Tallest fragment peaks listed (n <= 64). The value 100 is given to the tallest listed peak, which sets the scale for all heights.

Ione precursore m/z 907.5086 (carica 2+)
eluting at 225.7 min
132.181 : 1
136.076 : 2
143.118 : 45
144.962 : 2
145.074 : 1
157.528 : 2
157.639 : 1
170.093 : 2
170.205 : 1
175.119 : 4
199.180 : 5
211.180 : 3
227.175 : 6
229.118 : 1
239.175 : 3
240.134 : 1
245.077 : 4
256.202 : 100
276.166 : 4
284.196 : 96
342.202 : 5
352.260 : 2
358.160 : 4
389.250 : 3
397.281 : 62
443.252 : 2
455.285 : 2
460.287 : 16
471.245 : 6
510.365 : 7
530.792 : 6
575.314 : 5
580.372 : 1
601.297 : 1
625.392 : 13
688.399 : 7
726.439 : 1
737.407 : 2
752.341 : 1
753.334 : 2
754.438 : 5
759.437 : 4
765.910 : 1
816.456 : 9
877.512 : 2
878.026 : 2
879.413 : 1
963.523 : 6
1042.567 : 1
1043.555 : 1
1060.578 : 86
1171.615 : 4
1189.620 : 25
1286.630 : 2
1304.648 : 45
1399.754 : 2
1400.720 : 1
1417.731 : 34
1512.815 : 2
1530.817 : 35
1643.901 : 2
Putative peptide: [Carbamidomethyl]-LLLLDEPFGALDALTR
Assignment confidence: 85%
Modifications: carbamidomethylation on the N-terminus; Molecular formula: C83H136N20O25; Theoretical neutral mass: 1812.9986 Da; Intensity explained: 95%; Bond coverage: 15 of 15; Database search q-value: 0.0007; Precursor neutral mass: 1813.003 Da; Order not shown by the fragments: none
Assignments: [(175.119, "y1+"), (276.166, "y2+"), (389.250, "y3+"), (460.287, "y4+"), (575.314, "y5+"), (688.399, "y6+"), (759.437, "y7+"), (816.456, "y8+"), (963.523, "y9+"), (1060.578, "y10+"), (530.792, "y10++"), (1189.620, "y11+"), (1304.648, "y12+"), (1417.731, "y13+"), (1530.817, "y14+"), (765.910, "y14++"), (1643.901, "y15+"), (284.196, "b2+"), (397.281, "b3+"), (510.365, "b4+"), (625.392, "b5+"), (754.438, "b6+"), (1042.567, "y10-H2O+"), (1043.555, "y10-NH3+"), (1171.615, "y11-H2O+"), (1286.630, "y12-H2O+"), (1512.815, "y14-H2O+"), (143.118, "a1+"), (256.202, "a2+"), (726.439, "a6+"), (199.180, "int(LL-CO)"), (227.175, "int(LL)"), (229.118, "int(LD)"), (245.077, "int(DE)"), (342.202, "int(LLD)"), (358.160, "int(LDE)"), (455.285, "int(LLLD)"), (471.245, "int(LLDE)"), (601.297, "int(PFGALD)")]

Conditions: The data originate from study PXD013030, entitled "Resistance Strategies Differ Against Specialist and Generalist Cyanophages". Sample conditions: organism: Synechococcus; treatment: cyanophage infection. Enzyme: trypsin. Instrument: Q Exactive (fragmentation by HCD).